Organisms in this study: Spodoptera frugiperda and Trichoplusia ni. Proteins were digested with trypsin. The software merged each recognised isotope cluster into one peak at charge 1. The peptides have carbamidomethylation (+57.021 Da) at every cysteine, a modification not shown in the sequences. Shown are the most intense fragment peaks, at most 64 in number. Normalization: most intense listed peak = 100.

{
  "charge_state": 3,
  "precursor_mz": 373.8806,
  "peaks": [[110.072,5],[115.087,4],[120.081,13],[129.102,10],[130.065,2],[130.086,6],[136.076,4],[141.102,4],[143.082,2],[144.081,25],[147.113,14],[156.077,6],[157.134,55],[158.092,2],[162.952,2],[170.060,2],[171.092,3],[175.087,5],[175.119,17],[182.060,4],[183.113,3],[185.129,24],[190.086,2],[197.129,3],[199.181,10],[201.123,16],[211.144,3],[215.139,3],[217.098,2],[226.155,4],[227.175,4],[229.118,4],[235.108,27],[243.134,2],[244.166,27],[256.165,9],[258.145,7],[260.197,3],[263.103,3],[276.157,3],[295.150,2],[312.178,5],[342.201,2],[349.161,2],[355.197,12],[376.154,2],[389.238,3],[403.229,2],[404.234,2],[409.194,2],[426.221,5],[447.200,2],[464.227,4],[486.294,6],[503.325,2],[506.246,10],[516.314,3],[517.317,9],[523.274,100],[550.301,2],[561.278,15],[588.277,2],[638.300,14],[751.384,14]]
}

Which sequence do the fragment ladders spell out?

The precursor has m/z 373.8806 and charge 3+, which gives a neutral mass of 1118.620 Da.

y series, C-terminal residue first, counted from water plus a proton (19.018):
y1 175.119: +156.101 = R
y2 312.178: +137.059 = H
y3 426.221: +114.043 = N
y4 523.274: +97.053 = P
y5 638.300: +115.026 = D
y6 751.384: +113.084 = L/I
Difference between MH+ and the last y ion: 368.24 = a gap, not read here

The b ladder begins at 1.007 (a proton) and is read from the N-terminus:
b2 185.129: +184.122 = a gap, perhaps A + L/I
b3 256.165: +71.036 = A

Between the cleavages of b 256.165 and y 751.384, by the precursor mass: 113.09 = L/I

So far the sequence reads [184.122]ALLDPNHR, with masses in place of the unread parts. Leu and Ile weigh the same, so both are written L.

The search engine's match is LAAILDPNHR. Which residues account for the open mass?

184.122 Da is LA, whose residues add up to 184.121.
Peptide mass: 1118.620 Da (calculated).

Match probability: 0.99
Explained peaks:
imm. H	110.072
int AA-CO	115.087
int AA	143.082
a2	157.134
y1-NH3	158.092
y1	175.119
b2	185.129
int IL-CO	199.181
int LD-CO	201.123
int IL	227.175
int LD	229.118
b3	256.165
y2-NH3	295.150
y2	312.178
int ILD	342.201
int PNH	349.161
y3-NH3	409.194
y3	426.221
y4-NH3	506.246
y4	523.274
y5	638.300
y6	751.384